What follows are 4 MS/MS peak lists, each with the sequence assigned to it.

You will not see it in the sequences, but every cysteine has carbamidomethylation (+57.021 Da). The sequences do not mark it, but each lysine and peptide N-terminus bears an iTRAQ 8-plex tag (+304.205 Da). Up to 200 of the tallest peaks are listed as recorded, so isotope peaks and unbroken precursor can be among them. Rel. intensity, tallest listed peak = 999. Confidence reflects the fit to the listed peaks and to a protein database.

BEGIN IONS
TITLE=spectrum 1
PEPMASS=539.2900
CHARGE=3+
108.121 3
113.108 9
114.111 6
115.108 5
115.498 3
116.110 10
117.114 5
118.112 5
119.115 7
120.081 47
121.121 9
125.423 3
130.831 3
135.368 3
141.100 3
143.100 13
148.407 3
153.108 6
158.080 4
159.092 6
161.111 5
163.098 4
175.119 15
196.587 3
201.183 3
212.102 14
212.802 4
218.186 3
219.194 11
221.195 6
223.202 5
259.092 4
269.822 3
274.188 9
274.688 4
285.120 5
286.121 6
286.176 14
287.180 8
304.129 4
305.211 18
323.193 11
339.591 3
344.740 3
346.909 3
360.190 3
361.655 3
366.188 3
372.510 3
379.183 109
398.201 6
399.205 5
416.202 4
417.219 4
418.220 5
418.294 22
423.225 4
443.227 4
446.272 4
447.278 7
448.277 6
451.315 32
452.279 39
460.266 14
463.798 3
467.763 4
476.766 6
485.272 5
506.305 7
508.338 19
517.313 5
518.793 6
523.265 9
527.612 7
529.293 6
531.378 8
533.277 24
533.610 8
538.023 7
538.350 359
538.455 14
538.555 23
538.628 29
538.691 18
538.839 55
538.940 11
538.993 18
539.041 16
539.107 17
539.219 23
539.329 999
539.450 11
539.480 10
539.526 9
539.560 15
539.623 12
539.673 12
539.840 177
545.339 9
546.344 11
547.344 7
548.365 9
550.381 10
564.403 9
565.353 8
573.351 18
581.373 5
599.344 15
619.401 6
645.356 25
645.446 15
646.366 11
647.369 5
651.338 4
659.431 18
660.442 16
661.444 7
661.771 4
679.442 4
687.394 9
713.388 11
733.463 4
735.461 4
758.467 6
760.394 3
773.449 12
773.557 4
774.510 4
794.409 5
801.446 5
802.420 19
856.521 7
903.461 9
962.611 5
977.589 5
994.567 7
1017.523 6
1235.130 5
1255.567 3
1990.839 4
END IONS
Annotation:
- y1 +R, 175.119
- y2 +V, 274.188
- y3 +W, 460.266
- y4 +L, 573.351
- y5 +N, 687.394
- y6 +N[Deamidated], 802.420
- y7 +T, 903.461
- y8 +N, 1017.523
- b1 +F, 452.279
- b2 +F, 599.344
- b3 +N, 713.388
- y7-H2O²⁺, 443.227
- parent-H2O³⁺, 533.277
- immonium W, 159.092
- cleaved tag, 305.211
- reporter, 113.108
- reporter, 114.111
- reporter, 115.108
- reporter, 116.110
- reporter, 117.114
- reporter, 118.112
- reporter, 119.115
- reporter, 121.121
- parent-H2O³⁺+i, 533.610
What it could be:
#1 FFNTN[Deamidated]NLWVR (prob. 95%)
Modified residues: deamidation on N5
Molecular formula: C69[13C]7H110N19[15N]O19
Bond coverage: 9 of 9
Measured neutral mass: 1614.848 Da

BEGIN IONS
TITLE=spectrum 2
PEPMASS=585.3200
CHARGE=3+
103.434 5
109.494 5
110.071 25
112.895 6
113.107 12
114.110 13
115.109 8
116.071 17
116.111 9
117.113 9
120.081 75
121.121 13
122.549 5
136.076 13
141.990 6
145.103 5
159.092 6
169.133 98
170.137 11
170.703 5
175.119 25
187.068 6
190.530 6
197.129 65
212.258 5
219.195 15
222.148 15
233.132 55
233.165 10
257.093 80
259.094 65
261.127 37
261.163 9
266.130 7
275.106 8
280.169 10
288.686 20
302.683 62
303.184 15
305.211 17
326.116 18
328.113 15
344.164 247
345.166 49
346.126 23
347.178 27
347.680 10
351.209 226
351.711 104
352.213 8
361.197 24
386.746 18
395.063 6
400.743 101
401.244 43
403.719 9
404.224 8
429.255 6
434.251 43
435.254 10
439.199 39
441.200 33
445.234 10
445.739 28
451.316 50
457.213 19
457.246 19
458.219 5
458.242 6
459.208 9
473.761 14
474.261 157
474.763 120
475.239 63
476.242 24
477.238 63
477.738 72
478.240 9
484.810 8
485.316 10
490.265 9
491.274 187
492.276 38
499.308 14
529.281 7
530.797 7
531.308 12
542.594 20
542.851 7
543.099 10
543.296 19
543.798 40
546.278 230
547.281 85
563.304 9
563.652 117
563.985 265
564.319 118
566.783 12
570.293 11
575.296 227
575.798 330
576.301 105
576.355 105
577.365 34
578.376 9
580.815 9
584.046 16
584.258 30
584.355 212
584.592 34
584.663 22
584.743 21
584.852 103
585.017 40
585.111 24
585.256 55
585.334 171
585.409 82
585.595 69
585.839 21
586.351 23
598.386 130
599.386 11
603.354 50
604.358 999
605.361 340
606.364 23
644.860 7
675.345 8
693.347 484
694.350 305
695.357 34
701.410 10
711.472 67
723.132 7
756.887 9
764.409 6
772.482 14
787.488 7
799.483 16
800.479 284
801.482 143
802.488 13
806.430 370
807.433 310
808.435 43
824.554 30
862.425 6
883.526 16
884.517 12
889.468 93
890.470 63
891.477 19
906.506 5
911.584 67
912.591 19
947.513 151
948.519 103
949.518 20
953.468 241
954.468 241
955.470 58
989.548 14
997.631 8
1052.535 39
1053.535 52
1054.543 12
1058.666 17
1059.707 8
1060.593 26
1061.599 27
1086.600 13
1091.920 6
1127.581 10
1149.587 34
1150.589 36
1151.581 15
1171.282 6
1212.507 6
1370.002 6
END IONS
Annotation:
- y1 +R, 175.119
- y2 +W, 361.197
- y3 +N, 475.239
- y4 +A, 546.278
- y5 +F, 693.347
- y5²⁺, 347.178
- y6 +I, 806.430
- y6²⁺, 403.719
- y7 +M[Oxidation], 953.468
- y7²⁺, 477.238
- y8 +V, 1052.535
- y9 +P, 1149.587
- y9²⁺, 575.296
- b1 +E, 434.251
- b2 +G, 491.274
- b3 +L, 604.358
- b4 +P, 701.410
- b5 +V, 800.479
- b6 +M[Oxidation], 947.513
- b7 +I, 1060.593
- y7-CH4SO, 889.468
- y7-CH4SO²⁺, 445.234
- y9-CH4SO²⁺, 543.296
- y9-NH3²⁺, 566.783
- a3, 576.355
- a5, 772.482
- parent-CH4SO³⁺, 563.652
- int. PV-CO, 169.133
- int. PV, 197.129
- int. M[Oxidation]I-CO, 233.132
- int. M[Oxidation]I, 261.127
- int. PVM[Oxidation], 344.164
- int. LPVM[Oxidation], 457.246
- immonium W, 159.092
- cleaved tag, 305.211
- reporter, 113.107
- reporter, 114.110
- reporter, 115.109
- reporter, 116.111
- reporter, 117.113
- reporter, 121.121
- int. PV-CO+i, 170.137
- int. PVM[Oxidation]+i, 345.166
- y5²⁺+i, 347.680
- y6²⁺+i, 404.224
- b1+i, 435.254
- y7-CH4SO²⁺+i, 445.739
- y3+i, 476.242
- y7²⁺+i, 477.738
- y7²⁺+2i, 478.240
- b2+i, 492.276
- y9-CH4SO²⁺+i, 543.798
- y4+i, 547.281
- parent-CH4SO³⁺+i, 563.985
- parent-CH4SO³⁺+2i, 564.319
- y9²⁺+i, 575.798
- y9²⁺+2i, 576.301
- b3+i, 605.361
- b3+2i, 606.364
- y5+i, 694.350
- y5+2i, 695.357
- b5+i, 801.482
- b5+2i, 802.488
- y6+i, 807.433
- y6+2i, 808.435
- y7-CH4SO+i, 890.470
- y7-CH4SO+2i, 891.477
- b6+i, 948.519
- b6+2i, 949.518
- y7+i, 954.468
- y7+2i, 955.470
- y8+i, 1053.535
- y8+2i, 1054.543
- b7+i, 1061.599
- y9+i, 1150.589
What it could be:
#1 EGLPVM[Oxidation]IFANWR via the M+1 peak (prob. 99%)
Modified residues: oxidation on M6
Molecular formula: C74[13C]7H125N20[15N]O20S
Bond coverage: 11 of 11
Measured neutral mass: 1752.938 Da (M+1 peak)

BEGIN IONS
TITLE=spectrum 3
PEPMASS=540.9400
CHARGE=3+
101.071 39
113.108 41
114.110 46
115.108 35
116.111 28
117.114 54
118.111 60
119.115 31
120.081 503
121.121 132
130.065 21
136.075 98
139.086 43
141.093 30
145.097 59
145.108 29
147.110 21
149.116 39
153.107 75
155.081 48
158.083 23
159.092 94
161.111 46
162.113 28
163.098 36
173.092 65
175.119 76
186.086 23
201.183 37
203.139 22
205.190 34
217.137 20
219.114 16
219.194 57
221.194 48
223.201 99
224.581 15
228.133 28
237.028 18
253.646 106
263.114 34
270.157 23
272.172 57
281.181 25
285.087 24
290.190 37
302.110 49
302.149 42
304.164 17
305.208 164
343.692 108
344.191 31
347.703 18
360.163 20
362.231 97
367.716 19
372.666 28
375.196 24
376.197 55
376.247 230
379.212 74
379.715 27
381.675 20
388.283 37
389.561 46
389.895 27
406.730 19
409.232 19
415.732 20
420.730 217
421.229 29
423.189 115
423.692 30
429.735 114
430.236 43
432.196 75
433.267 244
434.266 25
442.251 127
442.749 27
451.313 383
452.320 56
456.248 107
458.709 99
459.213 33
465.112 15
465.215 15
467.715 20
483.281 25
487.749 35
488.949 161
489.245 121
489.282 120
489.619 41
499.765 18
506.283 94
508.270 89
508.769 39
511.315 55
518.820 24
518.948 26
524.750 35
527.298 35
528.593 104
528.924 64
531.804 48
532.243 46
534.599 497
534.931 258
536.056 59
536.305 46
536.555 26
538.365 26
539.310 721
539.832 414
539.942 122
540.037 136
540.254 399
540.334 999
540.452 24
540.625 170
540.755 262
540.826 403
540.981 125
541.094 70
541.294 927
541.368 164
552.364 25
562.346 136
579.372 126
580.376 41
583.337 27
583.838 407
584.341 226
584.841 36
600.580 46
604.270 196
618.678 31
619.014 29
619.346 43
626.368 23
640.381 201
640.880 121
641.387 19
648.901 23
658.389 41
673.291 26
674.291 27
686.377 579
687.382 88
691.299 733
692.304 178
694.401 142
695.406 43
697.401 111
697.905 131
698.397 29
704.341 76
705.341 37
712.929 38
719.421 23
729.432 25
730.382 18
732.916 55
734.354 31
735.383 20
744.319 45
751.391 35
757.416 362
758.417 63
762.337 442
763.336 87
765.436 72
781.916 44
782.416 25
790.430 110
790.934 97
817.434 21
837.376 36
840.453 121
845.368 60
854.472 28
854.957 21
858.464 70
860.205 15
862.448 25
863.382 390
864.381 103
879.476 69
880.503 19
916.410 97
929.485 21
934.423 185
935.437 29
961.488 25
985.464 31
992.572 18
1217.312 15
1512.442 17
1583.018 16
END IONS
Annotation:
- y1 +R, 175.119
- y2 +E, 304.164
- y3 +A, 375.196
- y4 +N, 489.245
- y5 +D, 604.270
- y6 +S, 691.299
- y7 +A, 762.337
- y7²⁺, 381.675
- y8 +T, 863.382
- y8²⁺, 432.196
- y9 +A, 934.423
- y9²⁺, 467.715
- b1 +A, 376.247
- b2 +Y, 539.310
- b3 +F, 686.377
- b4 +A, 757.416
- b5 +T, 858.464
- y6-H2O, 673.291
- y7-H2O, 744.319
- y7-H2O²⁺, 372.666
- y8-H2O, 845.368
- y8-H2O²⁺, 423.189
- y9-H2O, 916.410
- y9-H2O²⁺, 458.709
- y10-H2O²⁺, 532.243
- b5-H2O, 840.453
- a2, 511.315
- a3, 658.389
- parent-H2O³⁺, 534.599
- int. AT-CO, 145.097
- int. AT-H2O, 155.081
- int. AT, 173.092
- int. NA, 186.086
- int. FA, 219.114
- immonium Y, 136.075
- reporter, 113.108
- reporter, 114.110
- reporter, 115.108
- reporter, 116.111
- reporter, 117.114
- reporter, 118.111
- reporter, 119.115
- reporter, 121.121
- y8-H2O²⁺+i, 423.692
- y9-H2O²⁺+i, 459.213
- parent-H2O³⁺+i, 534.931
- y6-H2O+i, 674.291
- b3+i, 687.382
- y6+i, 692.304
- b4+i, 758.417
- y7+i, 763.336
- y8+i, 864.381
What it could be:
#1 AYFATASDNAER via the M+1 peak (prob. 99%)
Modified residues: only the fixed ones
Molecular formula: C63[13C]7H106N19[15N]O24
Bond coverage: 11 of 11
Measured neutral mass: 1619.798 Da (M+1 peak)

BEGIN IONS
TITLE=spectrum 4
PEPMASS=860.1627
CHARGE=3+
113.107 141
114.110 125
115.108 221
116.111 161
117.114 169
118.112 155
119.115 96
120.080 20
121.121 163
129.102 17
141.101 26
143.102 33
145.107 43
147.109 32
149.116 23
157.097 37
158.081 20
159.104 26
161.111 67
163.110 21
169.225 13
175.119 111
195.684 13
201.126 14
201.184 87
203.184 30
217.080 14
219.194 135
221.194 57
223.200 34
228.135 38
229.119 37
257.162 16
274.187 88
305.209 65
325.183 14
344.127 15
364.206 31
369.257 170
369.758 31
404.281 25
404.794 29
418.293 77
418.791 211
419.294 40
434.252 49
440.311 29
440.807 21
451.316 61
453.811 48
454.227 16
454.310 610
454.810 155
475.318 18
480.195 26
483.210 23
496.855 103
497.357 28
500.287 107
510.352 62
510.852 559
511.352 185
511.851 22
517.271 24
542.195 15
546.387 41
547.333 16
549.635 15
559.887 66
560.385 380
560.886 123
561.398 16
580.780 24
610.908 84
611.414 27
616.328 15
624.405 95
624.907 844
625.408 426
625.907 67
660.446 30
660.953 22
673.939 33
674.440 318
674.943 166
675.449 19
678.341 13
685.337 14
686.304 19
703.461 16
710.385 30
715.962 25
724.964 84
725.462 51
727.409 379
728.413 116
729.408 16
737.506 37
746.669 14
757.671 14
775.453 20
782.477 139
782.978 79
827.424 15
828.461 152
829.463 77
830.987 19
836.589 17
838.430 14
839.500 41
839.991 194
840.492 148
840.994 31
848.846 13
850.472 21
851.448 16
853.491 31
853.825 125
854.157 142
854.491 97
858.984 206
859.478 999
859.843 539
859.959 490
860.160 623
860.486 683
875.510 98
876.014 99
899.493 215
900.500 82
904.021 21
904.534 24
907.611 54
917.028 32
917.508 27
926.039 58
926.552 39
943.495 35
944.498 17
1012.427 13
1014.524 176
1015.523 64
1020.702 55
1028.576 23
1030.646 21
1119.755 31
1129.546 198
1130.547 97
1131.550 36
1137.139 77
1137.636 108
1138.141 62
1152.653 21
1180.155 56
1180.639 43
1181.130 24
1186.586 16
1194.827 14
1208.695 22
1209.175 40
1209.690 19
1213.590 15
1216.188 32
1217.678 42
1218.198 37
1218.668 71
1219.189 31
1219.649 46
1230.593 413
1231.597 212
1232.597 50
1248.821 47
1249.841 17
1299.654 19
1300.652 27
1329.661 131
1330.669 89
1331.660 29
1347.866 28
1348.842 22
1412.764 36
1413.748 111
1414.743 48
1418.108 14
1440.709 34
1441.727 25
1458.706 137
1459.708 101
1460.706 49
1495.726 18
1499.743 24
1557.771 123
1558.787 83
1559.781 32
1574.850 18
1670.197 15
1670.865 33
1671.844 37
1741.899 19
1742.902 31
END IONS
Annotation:
- y1 +R, 175.119
- y2 +V, 274.187
- y4 +NE, 517.271
- y6 +PI, 727.409
- y6²⁺, 364.206
- y7 +T, 828.461
- y8 +A, 899.493
- y9 +D, 1014.524
- y10 +D, 1129.546
- y11 +T, 1230.593
- y12 +V, 1329.661
- y13 +E, 1458.706
- y14 +V, 1557.771
- y15 +I, 1670.865
- y16 +A, 1741.899
- b1 +K, 737.506
- b1²⁺, 369.257
- b2 +V, 836.589
- b2²⁺, 418.791
- b3 +A, 907.611
- b3²⁺, 454.310
- b4 +I, 1020.702
- b4²⁺, 510.852
- b5 +V, 1119.755
- b5²⁺, 560.385
- b6 +E, 1248.821
- b6²⁺, 624.907
- b7 +V, 1347.866
- b7²⁺, 674.440
- b8²⁺ +T, 724.964
- b9²⁺ +D, 782.477
- b10²⁺ +D, 839.991
- b11²⁺ +A, 875.510
- b12²⁺ +T, 926.039
- b16²⁺, 1152.653
- y2-NH3, 257.162
- y6-NH3, 710.385
- y13-H2O, 1440.709
- y15-NH3²⁺, 827.424
- b8-H2O²⁺, 715.962
- b10-H2O²⁺, 830.987
- b12-H2O²⁺, 917.028
- b12-NH3²⁺, 917.508
- parent-H2O³⁺, 853.825
- int. TD, 217.080
- int. IN, 228.135
- int. VE, 229.119
- int. PIN, 325.183
- int. PINE, 454.227
- cleaved tag, 305.209
- reporter, 113.107
- reporter, 114.110
- reporter, 115.108
- reporter, 116.111
- reporter, 117.114
- reporter, 118.112
- reporter, 119.115
- reporter, 121.121
- b1²⁺+i, 369.758
- b2²⁺+i, 419.294
- b3²⁺+i, 454.810
- b4²⁺+i, 511.352
- b4²⁺+2i, 511.851
- b5²⁺+i, 560.886
- b6²⁺+i, 625.408
- b6²⁺+2i, 625.907
- b7²⁺+i, 674.943
- b7²⁺+2i, 675.449
- b8²⁺+i, 725.462
- y6+i, 728.413
- b9²⁺+i, 782.978
- y7+i, 829.463
- b10²⁺+i, 840.492
- b10²⁺+2i, 840.994
- parent-H2O³⁺+i, 854.157
- parent-H2O³⁺+2i, 854.491
- b11²⁺+i, 876.014
- y8+i, 900.500
- y9+i, 1015.523
- y10+i, 1130.547
- y10+2i, 1131.550
- y11+i, 1231.597
- y11+2i, 1232.597
- y12+i, 1330.669
- y13+i, 1459.708
- y13+2i, 1460.706
- y14+i, 1558.787
- y14+2i, 1559.781
- y16+i, 1742.902
What it could be:
#1 KVAIVEVTDDATPINEVR via the M+1 peak (prob. 99%)
Modified residues: only the fixed ones
Molecular formula: C99[13C]14H193N29[15N]2O36
Bond coverage: 15 of 17
Measured neutral mass: 2577.466 Da (M+1 peak)

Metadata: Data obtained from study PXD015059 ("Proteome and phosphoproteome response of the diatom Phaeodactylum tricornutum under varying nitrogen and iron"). Material from Phaeodactylum tricornutum was analysed. The peptides come from proteins digested with trypsin. Acquisition instrument: LTQ Orbitrap Velos.